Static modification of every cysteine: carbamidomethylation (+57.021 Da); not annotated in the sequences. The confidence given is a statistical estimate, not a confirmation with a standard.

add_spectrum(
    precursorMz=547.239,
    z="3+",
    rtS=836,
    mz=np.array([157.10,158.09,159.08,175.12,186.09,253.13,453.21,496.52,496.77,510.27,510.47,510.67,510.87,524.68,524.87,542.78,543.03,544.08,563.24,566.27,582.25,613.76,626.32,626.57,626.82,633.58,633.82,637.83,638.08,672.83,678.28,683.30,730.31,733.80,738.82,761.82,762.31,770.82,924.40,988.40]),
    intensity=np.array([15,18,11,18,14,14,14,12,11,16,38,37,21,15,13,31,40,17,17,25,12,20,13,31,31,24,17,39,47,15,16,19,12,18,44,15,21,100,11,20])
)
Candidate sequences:
1) VGQETHSAM[+15.9949]TEYDR, 99%
PTMs: oxidation on M9
Molecular formula: C66H102N20O27S
Theoretical neutral mass: 1638.6944 Da
Cleavages seen: 10 of 13
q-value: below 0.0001
Neutral mass: 1638.695 Da
Annotated peaks: b2 at 157.10, y1-NH3 at 158.09, y1 at 175.12, y3 at 453.21, y9++ at 563.24, y4 at 582.25, y10++ at 613.76, y11++ at 678.28, y5 at 683.30, y12-NH3++ at 733.80, y13-CH4SO++ at 738.82, y13-H2O++ at 761.82, y13-NH3++ at 762.31, y13++ at 770.82, y8-CH4SO at 924.40, y8 at 988.40

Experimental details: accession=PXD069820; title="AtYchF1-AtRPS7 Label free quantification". The sample was sourced from Arabidopsis thaliana. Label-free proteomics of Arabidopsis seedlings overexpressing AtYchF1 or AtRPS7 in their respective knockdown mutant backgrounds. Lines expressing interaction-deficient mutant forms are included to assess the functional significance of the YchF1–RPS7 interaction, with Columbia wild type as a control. The sample: material: whole seedlings; time: 11 days old. The enzyme used for digestion was trypsin. Spectra from Orbitrap Fusion Lumos, fragmentation method HCD.